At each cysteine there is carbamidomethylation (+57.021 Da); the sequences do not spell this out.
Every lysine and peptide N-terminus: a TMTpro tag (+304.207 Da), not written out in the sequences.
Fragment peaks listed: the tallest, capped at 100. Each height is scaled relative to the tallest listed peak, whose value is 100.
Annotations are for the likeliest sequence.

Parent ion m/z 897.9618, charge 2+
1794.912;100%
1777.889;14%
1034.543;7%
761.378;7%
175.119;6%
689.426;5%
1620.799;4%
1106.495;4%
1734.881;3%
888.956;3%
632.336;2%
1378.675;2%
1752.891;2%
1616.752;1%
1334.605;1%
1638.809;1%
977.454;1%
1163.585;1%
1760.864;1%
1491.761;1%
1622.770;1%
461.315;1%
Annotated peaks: 1794.91 [p], 1034.54 [b6], 761.38 [y6], 175.12 [y1], 689.43 [b3], 1620.80 [b11], 1106.50 [y9], 888.96 [p-H2O^2], 632.34 [y5], 1378.68 [b9], 1334.61 [y11], 977.45 [y8], 1163.59 [b7], 1491.76 [b10], 461.32 [b1]
Candidate: RLDETDESQLER - very strong, 99%
Modifications: only the fixed ones
Chemical formula: C67[13C]7H124N20[15N]2O29
Calculated mass: 1793.9080 Da
Precursor error: +0.6 ppm
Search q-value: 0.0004
Protein's organism: Python bivittatus
Precursor neutral mass: 1793.909 Da

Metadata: Sample origin: Python bivittatus. enzyme=trypsin. The peptides were measured on Q Exactive HF-X. Note that fragments of known charge are reported as if singly charged.